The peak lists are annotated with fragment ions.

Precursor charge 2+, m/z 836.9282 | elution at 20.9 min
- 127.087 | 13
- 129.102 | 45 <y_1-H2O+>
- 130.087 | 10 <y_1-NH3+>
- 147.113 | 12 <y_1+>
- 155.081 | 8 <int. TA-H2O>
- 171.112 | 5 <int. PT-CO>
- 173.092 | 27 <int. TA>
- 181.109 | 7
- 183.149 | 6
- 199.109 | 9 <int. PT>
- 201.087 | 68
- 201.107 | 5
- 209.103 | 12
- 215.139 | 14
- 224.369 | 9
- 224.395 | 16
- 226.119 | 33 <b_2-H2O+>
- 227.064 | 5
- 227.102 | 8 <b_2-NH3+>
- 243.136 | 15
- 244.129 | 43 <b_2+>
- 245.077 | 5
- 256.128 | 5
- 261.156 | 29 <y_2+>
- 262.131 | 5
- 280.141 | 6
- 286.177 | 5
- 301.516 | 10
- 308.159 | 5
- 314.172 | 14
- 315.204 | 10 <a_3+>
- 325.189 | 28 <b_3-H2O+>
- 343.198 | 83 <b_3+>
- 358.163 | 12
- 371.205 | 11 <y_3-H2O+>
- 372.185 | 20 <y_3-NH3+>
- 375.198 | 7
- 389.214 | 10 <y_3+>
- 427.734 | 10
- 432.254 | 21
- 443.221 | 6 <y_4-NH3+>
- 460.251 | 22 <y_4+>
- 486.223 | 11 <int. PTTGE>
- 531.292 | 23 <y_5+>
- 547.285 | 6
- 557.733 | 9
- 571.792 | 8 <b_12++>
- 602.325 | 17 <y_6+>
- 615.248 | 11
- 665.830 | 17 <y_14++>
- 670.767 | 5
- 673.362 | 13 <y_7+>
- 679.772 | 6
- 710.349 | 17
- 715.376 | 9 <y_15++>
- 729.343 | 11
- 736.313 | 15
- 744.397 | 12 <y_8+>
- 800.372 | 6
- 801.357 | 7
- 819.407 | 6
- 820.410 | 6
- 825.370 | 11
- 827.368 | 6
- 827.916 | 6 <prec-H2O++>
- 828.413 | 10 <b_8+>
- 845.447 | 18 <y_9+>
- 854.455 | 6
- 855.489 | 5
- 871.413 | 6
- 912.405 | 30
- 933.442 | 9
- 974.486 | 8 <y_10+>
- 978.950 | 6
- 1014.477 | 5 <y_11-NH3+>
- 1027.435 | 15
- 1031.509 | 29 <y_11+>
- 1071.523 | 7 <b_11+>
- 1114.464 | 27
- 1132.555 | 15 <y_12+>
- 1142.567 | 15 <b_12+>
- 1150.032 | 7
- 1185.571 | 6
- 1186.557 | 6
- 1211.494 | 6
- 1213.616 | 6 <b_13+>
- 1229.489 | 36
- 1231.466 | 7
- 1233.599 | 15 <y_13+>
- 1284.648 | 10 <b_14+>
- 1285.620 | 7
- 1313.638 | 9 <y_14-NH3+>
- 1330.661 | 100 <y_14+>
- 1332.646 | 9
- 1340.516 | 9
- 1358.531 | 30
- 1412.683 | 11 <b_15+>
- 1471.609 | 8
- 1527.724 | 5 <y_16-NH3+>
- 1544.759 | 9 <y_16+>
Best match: KDVPTTGETAAAAAQNK [high, 99%]
Modifications: none | Formula: C69H117N21O27 | Mass error: -0.6 ppm | Cleavages seen: 16 of 16 | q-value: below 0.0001 | Neutral mass: 1671.842 Da

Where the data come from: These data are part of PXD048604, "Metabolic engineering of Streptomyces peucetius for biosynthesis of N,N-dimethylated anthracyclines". Sample origin: Streptomyces peucetius subsp. caesius. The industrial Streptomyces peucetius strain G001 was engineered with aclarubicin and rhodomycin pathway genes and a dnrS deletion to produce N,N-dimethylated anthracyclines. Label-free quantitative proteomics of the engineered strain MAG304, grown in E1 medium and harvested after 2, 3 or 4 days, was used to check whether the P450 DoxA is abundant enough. Digestion was done with trypsin. Measured on Q Exactive HF (HCD).